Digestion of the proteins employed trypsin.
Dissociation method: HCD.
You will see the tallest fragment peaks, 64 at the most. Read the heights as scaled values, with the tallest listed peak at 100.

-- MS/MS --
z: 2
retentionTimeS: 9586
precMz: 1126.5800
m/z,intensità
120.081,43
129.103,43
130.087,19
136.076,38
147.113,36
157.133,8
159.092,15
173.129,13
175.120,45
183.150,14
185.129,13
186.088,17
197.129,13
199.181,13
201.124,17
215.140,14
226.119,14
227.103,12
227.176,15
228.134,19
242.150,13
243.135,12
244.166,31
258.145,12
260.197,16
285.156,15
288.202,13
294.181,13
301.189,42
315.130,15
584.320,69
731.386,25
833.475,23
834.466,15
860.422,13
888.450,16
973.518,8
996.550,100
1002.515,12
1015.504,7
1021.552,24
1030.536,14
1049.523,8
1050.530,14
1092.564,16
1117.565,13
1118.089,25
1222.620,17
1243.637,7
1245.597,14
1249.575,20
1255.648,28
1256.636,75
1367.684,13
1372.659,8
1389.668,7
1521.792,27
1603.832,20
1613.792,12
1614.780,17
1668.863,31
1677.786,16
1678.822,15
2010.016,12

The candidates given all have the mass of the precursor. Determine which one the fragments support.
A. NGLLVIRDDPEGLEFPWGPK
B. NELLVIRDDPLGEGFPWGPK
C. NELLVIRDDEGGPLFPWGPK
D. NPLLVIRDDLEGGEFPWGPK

Option A: NGLLVIRDDPEGLEFPWGPK. The b and y ion matches total 12 for A, 7 for B, 7 for C and 8 for D.

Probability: 0.90
Peak annotations: 996.55 b9; 1256.64 y11; 584.32 y5; 120.08 imm F; 129.10 y1-18; 301.19 y3; 147.11 y1; 244.17 y2; 1668.86 b15; 1521.79 b14; 731.39 y6; 130.09 y1-17; 159.09 imm W; 285.16 b3; 227.18 int LL; 1030.54 y9; 215.14 int LE-28; 199.18 int LL-28; 227.10 int PE; 243.14 int LE; 973.52 y8